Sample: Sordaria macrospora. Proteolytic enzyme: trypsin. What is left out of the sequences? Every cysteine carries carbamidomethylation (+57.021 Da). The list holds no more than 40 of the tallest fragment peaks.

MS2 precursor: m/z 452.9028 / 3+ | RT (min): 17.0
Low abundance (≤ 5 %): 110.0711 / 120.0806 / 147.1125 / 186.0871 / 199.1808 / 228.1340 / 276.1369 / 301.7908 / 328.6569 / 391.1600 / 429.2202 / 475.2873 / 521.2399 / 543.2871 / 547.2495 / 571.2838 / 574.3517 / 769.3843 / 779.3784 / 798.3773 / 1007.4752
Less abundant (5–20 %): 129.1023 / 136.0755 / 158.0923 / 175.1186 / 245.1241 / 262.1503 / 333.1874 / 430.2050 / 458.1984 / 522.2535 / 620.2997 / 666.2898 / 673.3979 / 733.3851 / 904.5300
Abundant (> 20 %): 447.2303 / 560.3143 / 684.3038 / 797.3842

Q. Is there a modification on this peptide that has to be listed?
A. Affirmative: oxidation on M1.

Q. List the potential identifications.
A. M[Oxidation]KTGSYLINASR
How sure: 95%
Alternative assignments: nothing close

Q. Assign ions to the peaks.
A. 175.1186 is y1+, 262.1503 is y2+, 333.1874 is y3+, 447.2303 is y4+, 560.3143 is y5+, 673.3979 is y6+, 276.1369 is b2+, 521.2399 is b5+, 684.3038 is b6+, 797.3842 is b7+, 158.0923 is y1-NH3+, 245.1241 is y2-NH3+, 429.2202 is y4-H2O+, 430.2050 is y4-NH3+, 543.2871 is y5-NH3+, 620.2997 is b6-CH4SO+, 666.2898 is b6-H2O+, 733.3851 is b7-CH4SO+, 779.3784 is b7-H2O+, 1007.4752 is b9-NH3+, 769.3843 is a7+, 186.0871 is NA internal, 228.1340 is IN internal, 136.0755 is imm Y

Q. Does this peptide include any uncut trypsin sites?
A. 1 altogether: after K2.

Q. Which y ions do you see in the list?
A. y1, y2, y3, y4, y5 and y6.

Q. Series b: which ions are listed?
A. b2, b5, b6 and b7.